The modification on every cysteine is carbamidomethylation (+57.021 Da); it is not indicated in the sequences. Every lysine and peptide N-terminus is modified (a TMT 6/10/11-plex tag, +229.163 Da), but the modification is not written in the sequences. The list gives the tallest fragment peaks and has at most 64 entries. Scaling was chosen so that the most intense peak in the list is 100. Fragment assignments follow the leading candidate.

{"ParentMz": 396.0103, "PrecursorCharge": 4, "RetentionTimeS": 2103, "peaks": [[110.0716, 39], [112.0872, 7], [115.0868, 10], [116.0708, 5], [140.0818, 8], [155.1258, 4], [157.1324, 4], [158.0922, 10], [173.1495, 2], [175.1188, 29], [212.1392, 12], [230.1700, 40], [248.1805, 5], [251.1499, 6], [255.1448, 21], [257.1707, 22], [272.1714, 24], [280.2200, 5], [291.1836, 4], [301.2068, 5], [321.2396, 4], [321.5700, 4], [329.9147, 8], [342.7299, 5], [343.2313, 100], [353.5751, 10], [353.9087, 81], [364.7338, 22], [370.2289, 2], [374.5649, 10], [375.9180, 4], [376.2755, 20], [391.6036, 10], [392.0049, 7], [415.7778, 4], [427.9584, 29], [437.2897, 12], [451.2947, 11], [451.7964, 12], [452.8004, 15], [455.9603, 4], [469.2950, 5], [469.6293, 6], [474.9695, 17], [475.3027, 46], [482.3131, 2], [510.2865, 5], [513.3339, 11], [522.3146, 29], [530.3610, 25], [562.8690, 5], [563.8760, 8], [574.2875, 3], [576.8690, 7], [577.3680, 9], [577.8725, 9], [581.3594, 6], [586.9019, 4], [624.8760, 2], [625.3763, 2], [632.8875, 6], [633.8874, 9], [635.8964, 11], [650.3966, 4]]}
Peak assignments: 175.1188 -> y1, 272.1714 -> y2, 522.3146 -> y4, 530.3610 -> b3 2+, 353.9087 -> b3 3+, 586.9019 -> b4 2+, 391.6036 -> b4 3+, 437.2897 -> b5 3+, 158.0922 -> y1-NH3, 255.1448 -> y2-NH3, 110.0716 -> imm. H, 112.0872 -> imm. R-NH3, 230.1700 -> cleaved tag
Call: KKDLHPR
Match confidence: 95%
Elemental formula: C63[13C]12H128N17[15N]3O16; Theoretical neutral mass: 1580.0131 Da; Precursor mass error: -0.6 ppm; Backbone bonds with an ion: 4 of 6; Source protein: U5 small nuclear ribonucleoprotein 200 kDa helicase (Snrnp200, Q6P4T2); Organism: Mus musculus; Precursor neutral mass: 1580.012 Da

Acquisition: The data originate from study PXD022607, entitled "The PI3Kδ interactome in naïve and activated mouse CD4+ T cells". Sample species: Mus musculus. Sample details: material: CD4+ T cell blasts; extract: streptavidin affinity purification; mixed: p110δ-AviTag vs control pull-down, unstimulated vs TCR-stimulated. Enzymatic digestion was performed using trypsin. Peptides were fragmented with HCD and the spectra were recorded on Q Exactive Plus.